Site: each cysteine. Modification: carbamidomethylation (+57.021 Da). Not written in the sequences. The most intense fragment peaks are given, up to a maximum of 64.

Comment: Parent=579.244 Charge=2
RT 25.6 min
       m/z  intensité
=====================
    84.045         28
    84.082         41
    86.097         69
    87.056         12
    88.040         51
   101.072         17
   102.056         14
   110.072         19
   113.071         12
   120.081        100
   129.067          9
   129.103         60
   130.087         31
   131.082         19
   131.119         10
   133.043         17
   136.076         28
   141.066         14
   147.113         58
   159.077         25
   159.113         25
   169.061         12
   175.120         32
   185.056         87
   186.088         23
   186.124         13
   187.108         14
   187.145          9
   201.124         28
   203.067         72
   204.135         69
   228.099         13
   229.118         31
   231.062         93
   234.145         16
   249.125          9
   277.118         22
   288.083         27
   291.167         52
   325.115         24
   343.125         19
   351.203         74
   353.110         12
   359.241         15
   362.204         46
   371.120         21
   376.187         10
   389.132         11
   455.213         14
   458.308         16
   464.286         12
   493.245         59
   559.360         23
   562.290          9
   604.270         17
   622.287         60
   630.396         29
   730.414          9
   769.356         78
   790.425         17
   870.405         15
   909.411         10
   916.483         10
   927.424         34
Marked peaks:
imm. E-H2O	84.045
imm. K-NH3	84.082
a1	88.040
internal AG-CO	101.072
imm. E	102.056
imm. F	120.081
internal AG	129.067
y1-H2O	129.103
y1-NH3	130.087
internal GT-CO	131.082
internal GT-H2O	141.066
y1	147.113
internal GT	159.077
a2	203.067
b2	231.062
y2	234.145
internal TF	249.125
internal FE	277.118
b3	288.083
y3	291.167
y4	362.204
b4-H2O	371.120
b4	389.132
y9-H2O^2	455.213
y5	493.245
y6	622.287
y7	769.356
y8	870.405
y9-H2O	909.411
y9	927.424
Potential peptides:
* DDGTFEMAGSK - 99%
Elemental formula: C47H72N12O20S
Calculated mass: 1156.4707 Da
Bond coverage: 9 of 10
Residues whose order the peaks leave open: none

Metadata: Digest: trypsin. Fragmentation technique: HCD.